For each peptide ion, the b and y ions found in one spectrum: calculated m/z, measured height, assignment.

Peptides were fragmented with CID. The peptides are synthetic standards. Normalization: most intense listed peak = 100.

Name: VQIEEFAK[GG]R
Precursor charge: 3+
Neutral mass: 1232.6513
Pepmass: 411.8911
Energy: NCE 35
# Peak m/z  Abund  ion
175.119  5  y(1)
209.132  2  y(2) 2+
228.134  28  b(2)
244.651  6  y(3) 2+
318.185  17  y(4) 2+
341.218  5  b(3)
382.706  6  y(5) 2+
417.257  15  y(2)
447.227  12  y(6) 2+
470.261  4  b(4)
488.294  27  y(3)
503.769  100  y(7) 2+
530.277  3  b(8) 2+
567.799  9  y(8) 2+
599.304  17  b(5)
635.362  6  y(4)
746.372  8  b(6)
764.405  8  y(5)

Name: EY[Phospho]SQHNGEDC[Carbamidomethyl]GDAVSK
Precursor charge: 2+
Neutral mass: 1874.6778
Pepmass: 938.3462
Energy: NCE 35
# Peak m/z  Abund  ion
333.213  7  y(3)
373.080  2  b(2)
404.250  51  y(4)
460.112  2  b(3)
519.277  5  y(5)
570.685  2  b(9) 2+
576.299  11  y(6)
588.170  3  b(4)
644.765  15  y(12) 2+
679.211  9  b(11) 2+
708.794  5  y(13) 2+
725.229  16  b(5)
736.329  100  y(7)
736.725  21  b(12) 2+
752.310  20  y(14) 2+
772.243  7  b(13) 2+
821.777  14  b(14) 2+
839.272  18  b(6)
851.356  33  y(8)
865.293  9  b(15) 2+
873.825  20  y(15) 2+
896.293  4  b(7)
980.399  6  y(9)
1025.336  17  b(8)
1037.420  51  y(10)
1140.363  39  b(9)
1151.463  52  y(11)
1288.522  26  y(12)
1300.394  7  b(10)
1357.415  5  b(11)
1416.581  2  y(13)
1472.442  31  b(12)
1503.613  2  y(14)
1543.479  9  b(13)
1642.548  25  b(14)
1729.580  5  b(15)

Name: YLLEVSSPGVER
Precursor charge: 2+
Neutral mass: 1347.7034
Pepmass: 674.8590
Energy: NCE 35
# Peak m/z  Abund  ion
277.155  16  b(2)
304.162  9  y(2)
390.239  12  b(3)
403.230  5  y(3)
415.722  3  y(8) 2+
460.251  7  y(4)
480.243  2  y(9) 2+
519.281  27  b(4)
536.785  32  y(10) 2+
557.304  67  y(5)
593.327  11  y(11) 2+
618.350  56  b(5)
644.336  52  y(6)
705.382  17  b(6)
731.368  100  y(7)
792.414  17  b(7)
830.437  55  y(8)
889.467  6  b(8)
946.488  5  b(9)
959.479  40  y(9)
1045.556  4  b(10)
1072.563  41  y(10)
1174.599  45  b(11)
1185.647  3  y(11)

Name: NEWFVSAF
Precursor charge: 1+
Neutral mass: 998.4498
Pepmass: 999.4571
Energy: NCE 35
# Peak m/z  Abund  ion
423.224  1  y(4)
430.172  25  b(3)
570.292  39  y(5)
577.241  34  b(4)
676.309  74  b(5)
756.372  13  y(6)
763.341  28  b(6)
834.378  100  b(7)

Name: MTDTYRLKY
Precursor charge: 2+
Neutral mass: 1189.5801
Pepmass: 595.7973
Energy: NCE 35
# Peak m/z  Abund  ion
182.081  9  y(1)
233.095  37  b(2)
310.176  18  y(2)
348.122  20  b(3)
384.671  3  b(6) 2+
422.240  29  y(6) 2+
423.260  12  y(3)
441.213  3  b(7) 2+
449.170  20  b(4)
479.753  61  y(7) 2+
505.260  97  b(8) 2+
530.277  79  y(8) 2+
579.361  30  y(4)
612.233  4  b(5)
742.425  49  y(5)
768.334  37  b(6)
843.472  63  y(6)
881.419  79  b(7)
958.499  100  y(7)
1009.514  29  b(8)
1059.547  36  y(8)

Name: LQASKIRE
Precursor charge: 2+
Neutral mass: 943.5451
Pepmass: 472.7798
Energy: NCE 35
# Peak m/z  Abund  ion
242.150  31  b(2)
304.162  7  y(2)
313.187  9  b(3)
352.208  13  y(6) 2+
399.253  14  b(7) 2+
400.219  2  b(4)
416.238  26  y(7) 2+
417.246  12  y(3)
528.314  2  b(5)
545.341  7  y(4)
632.373  24  y(5)
641.398  3  b(6)
703.410  100  y(6)
831.468  1  y(7)